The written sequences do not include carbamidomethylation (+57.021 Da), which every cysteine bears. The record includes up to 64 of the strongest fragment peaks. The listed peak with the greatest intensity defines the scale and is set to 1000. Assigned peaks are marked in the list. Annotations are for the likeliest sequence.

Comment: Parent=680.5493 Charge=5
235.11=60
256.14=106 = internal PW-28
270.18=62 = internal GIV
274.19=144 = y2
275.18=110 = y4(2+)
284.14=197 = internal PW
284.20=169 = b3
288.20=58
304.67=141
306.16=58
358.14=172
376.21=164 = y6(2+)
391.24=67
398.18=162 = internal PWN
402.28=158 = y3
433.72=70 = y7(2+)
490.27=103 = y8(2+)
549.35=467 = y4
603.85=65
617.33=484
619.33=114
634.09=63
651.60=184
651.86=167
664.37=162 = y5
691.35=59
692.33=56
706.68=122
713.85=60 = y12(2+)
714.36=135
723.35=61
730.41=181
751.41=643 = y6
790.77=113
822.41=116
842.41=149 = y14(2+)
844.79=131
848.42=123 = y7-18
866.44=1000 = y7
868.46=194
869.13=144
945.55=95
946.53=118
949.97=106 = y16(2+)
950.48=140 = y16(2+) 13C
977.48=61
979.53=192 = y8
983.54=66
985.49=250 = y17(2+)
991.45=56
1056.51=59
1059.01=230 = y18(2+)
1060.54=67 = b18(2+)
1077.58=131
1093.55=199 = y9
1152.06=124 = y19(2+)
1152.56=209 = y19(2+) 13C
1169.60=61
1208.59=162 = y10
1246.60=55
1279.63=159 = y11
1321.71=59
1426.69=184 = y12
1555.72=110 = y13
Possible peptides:
1. LGIVKPWNSTWFANTKEFADNLDSDFKVR: 99%
Elemental formula: C157H232N40O45
Calculated mass: 3397.7095 Da
Precursor error: +0.2 ppm
Cleavages seen: 18 of 28

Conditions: Protease used: trypsin. Measured on Q Exactive (HCD).